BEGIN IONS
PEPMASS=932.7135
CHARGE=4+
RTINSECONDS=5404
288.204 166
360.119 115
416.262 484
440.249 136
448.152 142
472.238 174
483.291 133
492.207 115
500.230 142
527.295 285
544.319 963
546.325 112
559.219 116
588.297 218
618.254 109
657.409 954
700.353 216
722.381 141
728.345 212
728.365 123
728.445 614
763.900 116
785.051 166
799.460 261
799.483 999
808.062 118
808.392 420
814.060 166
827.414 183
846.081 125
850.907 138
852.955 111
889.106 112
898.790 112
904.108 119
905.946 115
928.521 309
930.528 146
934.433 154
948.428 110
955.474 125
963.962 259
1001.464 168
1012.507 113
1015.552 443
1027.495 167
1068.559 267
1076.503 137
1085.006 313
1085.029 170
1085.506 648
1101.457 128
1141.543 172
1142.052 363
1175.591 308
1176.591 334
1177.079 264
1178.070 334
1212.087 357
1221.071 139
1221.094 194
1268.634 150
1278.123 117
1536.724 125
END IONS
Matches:
1. LGDDVDLVQIGNETHGYVGADLASLC[Carbamidomethyl]SEAALQQIR 50%
2. LGDDVDLVQIGNETHGYVGADIASLC[Carbamidomethyl]SEAALQQIR 50%
Measured neutral mass: 3726.825 Da
Annotation (first sequence):
288.204: y2
416.262: y3
544.319: y4
657.409: y5
728.445: y6
799.483: y7
928.521: y8
1015.552: y9
1175.591: y10
588.297: y10++
500.230: b5
728.345: b7
827.414: b8
955.474: b9
1068.559: b10
1027.495: b20++
1085.006: b21++
1141.543: b22++
1177.079: b23++
527.295: y4-NH3
1076.503: b21-NH3++
1212.087: b24-NH3++
1268.634: b25-NH3++
472.238: a5
700.353: a7
448.152: internal C[Carbamidomethyl]SEA
483.291: internal LQQI
1085.506: b21++ M+1
1142.052: b22++ M+1
1176.591: y10 M+1

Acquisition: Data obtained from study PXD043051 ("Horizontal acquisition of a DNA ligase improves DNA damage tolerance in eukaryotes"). In terms of species, the sample is from Adineta vaga. enzyme=trypsin. Spectrometer: timsTOF Pro.